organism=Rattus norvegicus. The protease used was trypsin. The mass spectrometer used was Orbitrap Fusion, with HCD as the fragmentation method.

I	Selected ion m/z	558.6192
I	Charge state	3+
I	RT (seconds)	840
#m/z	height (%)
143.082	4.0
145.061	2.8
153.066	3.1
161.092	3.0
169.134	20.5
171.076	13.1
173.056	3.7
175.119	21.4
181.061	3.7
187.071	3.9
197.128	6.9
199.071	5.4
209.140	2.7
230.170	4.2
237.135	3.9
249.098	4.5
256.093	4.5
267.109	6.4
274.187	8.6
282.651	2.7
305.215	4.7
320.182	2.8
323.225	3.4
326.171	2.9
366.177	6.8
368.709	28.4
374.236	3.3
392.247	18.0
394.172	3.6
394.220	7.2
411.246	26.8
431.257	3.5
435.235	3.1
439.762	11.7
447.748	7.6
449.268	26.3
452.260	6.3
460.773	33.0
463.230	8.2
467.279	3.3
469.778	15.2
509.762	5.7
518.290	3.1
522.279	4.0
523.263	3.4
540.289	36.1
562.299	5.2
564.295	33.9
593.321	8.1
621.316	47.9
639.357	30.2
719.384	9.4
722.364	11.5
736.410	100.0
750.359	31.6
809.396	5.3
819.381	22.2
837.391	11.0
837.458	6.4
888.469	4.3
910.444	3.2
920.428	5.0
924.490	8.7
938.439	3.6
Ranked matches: {"(tmtpro)-SGDGESTPVEHVR": 0.99}
Modified residues: a TMTpro tag on the N-terminus; Calculated mass: 1672.8341 Da; Precursor error: +1.0 ppm; Bond coverage: 12 of 12; Protein: Cytoplasmic FMR1-interacting protein (Cyfip1, A0ABK0LKV3); Residues: 1235-1247; Organism: Rattus norvegicus; Observed mass: 1672.836 Da; Order taken from the database: none
Peak labels:
| m/z | ion |
|---|---|
| 175.12 | y1 |
| 274.19 | y2 |
| 411.25 | y3 |
| 540.29 | y4 |
| 639.36 | y5 |
| 320.18 | y5²⁺ |
| 736.41 | y6 |
| 368.71 | y6²⁺ |
| 837.46 | y7 |
| 924.49 | y8 |
| 392.25 | b1 |
| 449.27 | b2 |
| 564.30 | b3 |
| 621.32 | b4 |
| 750.36 | b5 |
| 837.39 | b6 |
| 938.44 | b7 |
| 394.22 | y3-NH3 |
| 522.28 | y4-H2O |
| 523.26 | y4-NH3 |
| 719.38 | y6-NH3 |
| 431.26 | b2-H2O |
| 819.38 | b6-H2O |
| 920.43 | b7-H2O |
| 593.32 | a4 |
| 722.36 | a5 |
| 809.40 | a6 |
| 910.44 | a7 |
| 145.06 | internal GD-CO |
| 169.13 | internal PV-CO |
| 173.06 | internal GD |
| 187.07 | internal GE |
| 197.13 | internal PV |
| 209.14 | internal HV-CO |
| 237.14 | internal HV |
| 249.10 | internal EH-H2O |
| 267.11 | internal EH |
| 326.17 | internal PVE |
| 366.18 | internal VEH |
| 463.23 | internal PVEH |
| 562.30 | internal PVEHV |
| 305.22 | intact tag |